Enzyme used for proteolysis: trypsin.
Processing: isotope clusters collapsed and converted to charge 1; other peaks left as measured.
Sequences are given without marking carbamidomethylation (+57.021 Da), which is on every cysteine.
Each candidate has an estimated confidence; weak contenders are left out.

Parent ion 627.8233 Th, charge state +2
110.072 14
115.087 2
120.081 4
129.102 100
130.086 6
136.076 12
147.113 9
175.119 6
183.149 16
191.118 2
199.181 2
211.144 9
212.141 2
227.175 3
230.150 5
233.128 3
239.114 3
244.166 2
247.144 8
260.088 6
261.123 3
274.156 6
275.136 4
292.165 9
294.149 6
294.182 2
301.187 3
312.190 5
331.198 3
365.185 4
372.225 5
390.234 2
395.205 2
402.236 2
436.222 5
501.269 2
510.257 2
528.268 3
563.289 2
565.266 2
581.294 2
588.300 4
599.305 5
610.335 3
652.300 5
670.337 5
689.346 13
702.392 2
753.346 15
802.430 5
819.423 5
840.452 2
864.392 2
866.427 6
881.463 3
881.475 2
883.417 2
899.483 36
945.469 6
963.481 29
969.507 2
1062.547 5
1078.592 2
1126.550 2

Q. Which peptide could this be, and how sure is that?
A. KYPLTSEAAM(+15.99)K (confident)

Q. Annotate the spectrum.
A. 129.102 [y1-H2O], 130.086 [y1-NH3], 136.076 [imm(Y)], 147.113 [y1], 230.150 [y2-CH4SO], 274.156 [b2-H2O], 275.136 [b2-NH3], 292.165 [b2], 294.149 [y2], 294.182 [int PLT-H2O], 301.187 [y3-CH4SO], 312.190 [int PLT], 365.185 [y3], 372.225 [y4-CH4SO], 436.222 [y4], 501.269 [y5-CH4SO], 528.268 [int PLTSE], 565.266 [y5], 588.300 [y6-CH4SO], 599.305 [int PLTSEA], 652.300 [y6], 689.346 [y7-CH4SO], 753.346 [y7], 802.430 [y8-CH4SO], 819.423 [b7], 866.427 [y8], 899.483 [y9-CH4SO], 945.469 [y9-H2O], 963.481 [y9], 1062.547 [y10-CH4SO], 1126.550 [y10]

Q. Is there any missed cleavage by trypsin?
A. Number missed: 1, directly after K1.

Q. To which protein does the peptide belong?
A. Ribosomal protein L23A (LOC118267047, A0A0K2CTV1, Spodoptera frugiperda), residues 219 to 229; it is shared, with other genes numbering 1.

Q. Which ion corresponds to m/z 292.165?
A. At m/z 292.165 the ion is b2, which denotes the first 2 residues (KY), charge 1+.

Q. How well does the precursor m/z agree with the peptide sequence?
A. The m/z calculates to 627.8236, so the error is -0.4 ppm.